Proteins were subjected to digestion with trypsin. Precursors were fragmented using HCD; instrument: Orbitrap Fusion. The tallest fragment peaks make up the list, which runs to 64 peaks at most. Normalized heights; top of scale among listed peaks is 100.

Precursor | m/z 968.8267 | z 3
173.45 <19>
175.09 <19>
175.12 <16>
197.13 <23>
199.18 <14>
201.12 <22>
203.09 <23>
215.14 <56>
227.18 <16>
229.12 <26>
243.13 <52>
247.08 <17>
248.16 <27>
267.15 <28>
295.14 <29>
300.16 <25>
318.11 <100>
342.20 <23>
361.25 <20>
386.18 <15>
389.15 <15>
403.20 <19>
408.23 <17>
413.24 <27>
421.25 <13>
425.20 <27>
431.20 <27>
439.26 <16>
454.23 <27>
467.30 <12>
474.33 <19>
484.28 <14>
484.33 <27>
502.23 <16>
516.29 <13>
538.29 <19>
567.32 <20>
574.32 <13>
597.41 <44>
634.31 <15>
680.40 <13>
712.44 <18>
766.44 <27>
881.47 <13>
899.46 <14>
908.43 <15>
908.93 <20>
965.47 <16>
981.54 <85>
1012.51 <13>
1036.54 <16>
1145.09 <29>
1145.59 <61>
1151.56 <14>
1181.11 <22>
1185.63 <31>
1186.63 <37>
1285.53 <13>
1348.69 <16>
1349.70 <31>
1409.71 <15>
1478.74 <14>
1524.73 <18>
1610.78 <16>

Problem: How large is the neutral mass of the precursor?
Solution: That works out to 2903.458 Da: (m/z − 1.00728) × 3.

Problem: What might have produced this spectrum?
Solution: {"AMDLLAPGIGEIIGGSQREDN[Deamidated]YELLTK": "98%"}

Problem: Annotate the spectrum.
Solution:
m/z 175.09: a2
m/z 203.09: b2
m/z 248.16: y2
m/z 300.16: internal IGE
m/z 318.11: b3
m/z 342.20: internal DLL
m/z 361.25: y3
m/z 403.20: a4
m/z 413.24: internal DLLA
m/z 431.20: b4
m/z 454.23: internal PGIGE
m/z 474.33: y4
m/z 567.32: internal PGIGEI
m/z 766.44: y6
m/z 881.47: y7
m/z 1012.51: b20++
m/z 1145.59: y21++
m/z 1151.56: b22++
m/z 1181.11: y22++
m/z 1409.71: y11
m/z 1610.78: y14

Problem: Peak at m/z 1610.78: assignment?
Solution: The peak at m/z 1610.78 is y14: the last 14 residues (GGSQREDNYELLTK), charge 1+.

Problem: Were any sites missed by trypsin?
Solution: 1, after R18.

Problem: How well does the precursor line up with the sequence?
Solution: A theoretical m/z of 968.8268 puts the error at -0.1 ppm.